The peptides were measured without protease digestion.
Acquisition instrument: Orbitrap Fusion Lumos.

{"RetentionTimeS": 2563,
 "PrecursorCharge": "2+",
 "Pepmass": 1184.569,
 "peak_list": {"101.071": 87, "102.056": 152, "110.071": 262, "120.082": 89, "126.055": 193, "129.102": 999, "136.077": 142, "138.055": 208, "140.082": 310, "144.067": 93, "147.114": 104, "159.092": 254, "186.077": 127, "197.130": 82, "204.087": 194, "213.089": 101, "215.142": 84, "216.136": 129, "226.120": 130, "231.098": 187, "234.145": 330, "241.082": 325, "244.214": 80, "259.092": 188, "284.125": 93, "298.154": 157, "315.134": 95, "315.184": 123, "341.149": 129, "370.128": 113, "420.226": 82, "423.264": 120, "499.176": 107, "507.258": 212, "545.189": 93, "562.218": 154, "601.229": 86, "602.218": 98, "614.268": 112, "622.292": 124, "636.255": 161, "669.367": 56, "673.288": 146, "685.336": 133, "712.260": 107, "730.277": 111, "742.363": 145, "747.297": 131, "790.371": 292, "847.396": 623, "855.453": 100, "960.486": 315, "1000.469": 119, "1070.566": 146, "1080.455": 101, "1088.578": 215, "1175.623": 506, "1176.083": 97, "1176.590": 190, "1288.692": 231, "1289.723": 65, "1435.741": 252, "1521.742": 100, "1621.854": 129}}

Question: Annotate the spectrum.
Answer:
* 234.145 = y_2
* 420.226 = y_3
* 507.258 = y_4
* 622.292 = y_5
* 790.371 = y_7
* 847.396 = y_8
* 960.486 = y_9
* 1088.578 = y_10
* 1175.623 = y_11
* 1288.692 = y_12
* 1435.741 = y_13
* 1621.854 = y_14
* 562.218 = b_6
* 747.297 = b_8
* 1080.455 = b_10
* 1521.742 = b_14
* 216.136 = y_2-H2O
* 1070.566 = y_10-H2O
* 315.134 = b_4-H2O
* 545.189 = b_6-NH3
* 601.229 = b_7-H2O
* 602.218 = b_7-NH3
* 730.277 = b_8-NH3
* 226.120 = internal GPA
* 284.125 = internal PAD
* 315.184 = internal WK
* 341.149 = internal GPAD
* 685.336 = internal PADSWK
* 101.071 = imm. Q
* 120.082 = imm. F
* 159.092 = imm. W

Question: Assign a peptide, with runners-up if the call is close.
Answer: SGTSNDGQWFLSKLGPADSWKS 99%

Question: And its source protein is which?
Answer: Uncharacterized protein LOC103522153 (LOC103522153, A0A1S3DNT3), residues 5 to 26.

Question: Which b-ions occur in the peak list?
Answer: b6, b8, b10 and b14.